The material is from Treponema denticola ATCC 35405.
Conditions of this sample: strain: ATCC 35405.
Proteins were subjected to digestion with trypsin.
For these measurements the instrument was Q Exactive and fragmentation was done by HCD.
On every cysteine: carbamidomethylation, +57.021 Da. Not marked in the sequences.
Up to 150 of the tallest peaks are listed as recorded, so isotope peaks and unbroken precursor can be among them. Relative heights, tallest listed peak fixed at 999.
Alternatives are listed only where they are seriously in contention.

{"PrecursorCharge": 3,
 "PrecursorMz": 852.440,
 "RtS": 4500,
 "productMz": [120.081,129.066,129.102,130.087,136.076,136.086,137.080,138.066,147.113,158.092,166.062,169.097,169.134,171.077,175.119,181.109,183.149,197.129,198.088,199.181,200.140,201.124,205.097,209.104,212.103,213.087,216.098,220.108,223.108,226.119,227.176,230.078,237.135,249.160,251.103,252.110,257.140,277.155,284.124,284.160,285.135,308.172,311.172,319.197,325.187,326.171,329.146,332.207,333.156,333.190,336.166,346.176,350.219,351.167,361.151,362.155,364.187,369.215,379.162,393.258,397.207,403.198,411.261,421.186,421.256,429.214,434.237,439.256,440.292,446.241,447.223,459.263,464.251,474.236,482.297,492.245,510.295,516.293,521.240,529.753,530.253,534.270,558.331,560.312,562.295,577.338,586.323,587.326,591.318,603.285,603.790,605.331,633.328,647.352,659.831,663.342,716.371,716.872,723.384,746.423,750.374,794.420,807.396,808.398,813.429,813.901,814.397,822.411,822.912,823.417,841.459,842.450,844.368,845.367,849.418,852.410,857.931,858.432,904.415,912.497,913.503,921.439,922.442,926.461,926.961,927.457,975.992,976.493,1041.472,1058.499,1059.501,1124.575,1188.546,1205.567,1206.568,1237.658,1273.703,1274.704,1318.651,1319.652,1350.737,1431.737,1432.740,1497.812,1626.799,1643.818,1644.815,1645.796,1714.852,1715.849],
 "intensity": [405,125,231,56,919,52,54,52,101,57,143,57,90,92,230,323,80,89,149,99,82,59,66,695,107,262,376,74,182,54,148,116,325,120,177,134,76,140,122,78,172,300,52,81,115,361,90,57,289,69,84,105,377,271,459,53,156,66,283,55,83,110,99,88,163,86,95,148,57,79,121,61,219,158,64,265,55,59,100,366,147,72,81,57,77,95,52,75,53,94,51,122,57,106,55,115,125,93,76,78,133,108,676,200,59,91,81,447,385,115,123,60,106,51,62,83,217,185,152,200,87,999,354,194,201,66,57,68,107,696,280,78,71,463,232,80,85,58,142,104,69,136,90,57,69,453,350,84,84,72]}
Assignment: GASYILVHAPDLLFHNGSTQTGTR, probability 0.99
Mods: none | Formula: C113H175N33O35 | Monoisotopic mass: 2554.2928 Da | Share of listed intensity explained: 81% | Bonds covered: 20 of 23 | From protein: Glycine reductase complex protein GrdC (grdC, Q73R51) | Location: 8-31 | Organism: Treponema denticola | Order not shown by the fragments: G1-A2, P10-D11, G22-T23
Matched peaks: 120.081 (imm(F)); 129.066 (b2); 136.076 (imm(Y)); 137.080 (imm(Y) isotope); 158.092 (y1-NH3); 169.097 (internal AP); 175.119 (y1); 181.109 (internal HA-CO); 198.088 (b3-H2O); 199.181 (internal IL-CO); 209.104 (internal HA); 213.087 (internal PD); 216.098 (b3); 223.108 (internal SY-CO); 227.176 (internal IL); 237.135 (internal VH); 249.160 (internal YI-CO); 251.103 (internal SY); 252.110 (internal HN); 257.140 (internal FH-CO); 277.155 (internal YI); 284.124 (internal APD); 285.135 (internal FH); 308.172 (internal VHA); 326.171 (internal PDL); 333.190 (y3); 346.176 (internal SYI-H2O); 350.219 (internal LVH); 351.167 (a4); 361.151 (b4-H2O); 362.155 (b4-H2O isotope); 364.187 (internal SYI); 379.162 (b4); 397.207 (internal APDL); 421.186 (internal HAPD); 421.256 (internal LVHA); 434.237 (y4); 439.256 (internal PDLL); 464.251 (a5); 474.236 (b5-H2O); 492.245 (b5); 521.240 (y10-NH3++); 529.753 (y10++); 530.253 (y10++ isotope); 562.295 (y5); 577.338 (a6); 586.323 (internal PDLLF); 603.285 (y11++); 603.790 (y11++ isotope); 605.331 (b6); 659.831 (y12++); 663.342 (y6); 716.371 (y13++); 716.872 (y13++ isotope); 723.384 (internal PDLLFH); 750.374 (y7); 807.396 (y8); 808.398 (y8 isotope); 813.901 (y15-NH3++); 814.397 (y15-NH3++ isotope); 822.411 (y15++); 822.912 (y15++ isotope); 823.417 (y15++ 2nd isotope); 841.459 (b8); 849.418 (y16-NH3++); 857.931 (y16++); 858.432 (y16++ isotope); 904.415 (y9-NH3); 912.497 (b9); 913.503 (b9 isotope); 921.439 (y9); 922.442 (y9 isotope); 926.461 (y17++); 926.961 (y17++ isotope); 927.457 (y17++ 2nd isotope); 975.992 (y18++); 976.493 (y18++ isotope); 1041.472 (y10-NH3); 1058.499 (y10); 1059.501 (y10 isotope); 1124.575 (b11); 1188.546 (y11-NH3); 1205.567 (y11); 1206.568 (y11 isotope); 1237.658 (b12); 1318.651 (y12); 1319.652 (y12 isotope); 1350.737 (b13); 1431.737 (y13); 1432.740 (y13 isotope); 1497.812 (b14); 1626.799 (y15-NH3); 1643.818 (y15); 1644.815 (y15 isotope); 1714.852 (y16); 1715.849 (y16 isotope)